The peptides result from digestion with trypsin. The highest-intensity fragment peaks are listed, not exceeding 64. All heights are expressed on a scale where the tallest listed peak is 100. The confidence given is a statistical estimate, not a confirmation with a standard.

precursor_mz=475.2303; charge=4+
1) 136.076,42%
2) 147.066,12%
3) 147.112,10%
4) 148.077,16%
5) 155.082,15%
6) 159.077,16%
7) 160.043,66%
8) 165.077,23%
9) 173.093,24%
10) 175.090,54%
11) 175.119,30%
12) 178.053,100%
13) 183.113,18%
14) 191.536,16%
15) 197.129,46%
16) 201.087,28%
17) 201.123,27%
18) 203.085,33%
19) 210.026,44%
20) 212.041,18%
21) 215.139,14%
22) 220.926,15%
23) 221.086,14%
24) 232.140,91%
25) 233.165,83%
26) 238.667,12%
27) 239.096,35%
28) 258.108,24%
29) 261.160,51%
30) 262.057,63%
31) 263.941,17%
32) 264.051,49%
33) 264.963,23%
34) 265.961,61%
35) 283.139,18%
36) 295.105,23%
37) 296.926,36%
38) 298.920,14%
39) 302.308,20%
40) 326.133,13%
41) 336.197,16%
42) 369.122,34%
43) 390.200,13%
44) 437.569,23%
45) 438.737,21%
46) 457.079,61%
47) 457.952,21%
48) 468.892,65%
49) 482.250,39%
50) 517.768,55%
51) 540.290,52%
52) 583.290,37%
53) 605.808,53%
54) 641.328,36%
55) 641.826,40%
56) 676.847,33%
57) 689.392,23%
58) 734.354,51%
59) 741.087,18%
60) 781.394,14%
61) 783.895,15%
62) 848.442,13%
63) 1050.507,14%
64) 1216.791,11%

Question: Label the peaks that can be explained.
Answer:
m/z 175.119: y1
m/z 232.140: y2
m/z 781.394: y7
m/z 540.290: y10++
m/z 605.808: y11++
m/z 641.328: y12++
m/z 676.847: y13++
m/z 734.354: y14++
m/z 783.895: y15++
m/z 203.085: b2
m/z 175.090: a2
m/z 258.108: internal DAA
m/z 641.826: y12++ iso1

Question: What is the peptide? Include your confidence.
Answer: {"MAEVDAAMAARPHSIDGR": 0.99}

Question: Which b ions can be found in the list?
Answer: b2.